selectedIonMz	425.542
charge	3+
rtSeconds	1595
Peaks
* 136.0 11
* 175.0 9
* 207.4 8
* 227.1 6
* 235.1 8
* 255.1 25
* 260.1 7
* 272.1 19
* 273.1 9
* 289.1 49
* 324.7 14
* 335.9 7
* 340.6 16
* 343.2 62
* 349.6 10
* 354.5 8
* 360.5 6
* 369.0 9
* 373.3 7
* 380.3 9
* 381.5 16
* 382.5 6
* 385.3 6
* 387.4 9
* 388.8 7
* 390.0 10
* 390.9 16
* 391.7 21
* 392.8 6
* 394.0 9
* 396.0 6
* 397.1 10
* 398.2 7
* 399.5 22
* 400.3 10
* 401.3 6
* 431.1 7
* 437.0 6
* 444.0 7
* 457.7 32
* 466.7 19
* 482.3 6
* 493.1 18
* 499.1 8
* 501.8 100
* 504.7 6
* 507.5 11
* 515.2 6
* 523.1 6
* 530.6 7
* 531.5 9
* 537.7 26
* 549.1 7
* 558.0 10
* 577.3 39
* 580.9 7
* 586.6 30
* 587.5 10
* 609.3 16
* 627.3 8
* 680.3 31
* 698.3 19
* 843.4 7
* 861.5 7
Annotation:
- y_10^2+, 501.8
- y_3, 343.2
- y_5^2+, 289.1
- y_5, 577.3
- b_11-H2O^2+, 457.7
- b_9-H2O, 680.3
- y_11^2+, 537.7
- b_4-H2O or y_2-NH3, 255.1
- y_2, 272.1
- b_9, 698.3
- b_11^2+, 466.7
- y_13^2+ or b_8-H2O, 609.3
- y_6^2+, 324.7
- imm Y, 136.0
- b_9^2+, 349.6
- y_1, 175.0
- b_6, 499.1
- b_8, 627.3
- b_10-H2O, 843.4
- y_12^2+, 580.9
- y_8^2+, 388.8
- b_10, 861.5
- b_10^2+, 431.1
Candidate peptides: {"GGSAPEGAAYAAPR": 0.99}
Modifications: none
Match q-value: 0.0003
Protein's organism: Rattus norvegicus
Measured neutral mass: 1273.604 Da
Residues whose order the peaks leave open: P5-E6, G7-A8

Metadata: The sample was taken from Rattus norvegicus. Recorded for this sample: material: brain membranes; extract: affinity purified protein complexes, in-gel tryptic digest. Proteins were digested with trypsin. Note that the instrument was LTQ Orbitrap Elite. The fragment scans are low resolution (about ±0.5 m/z).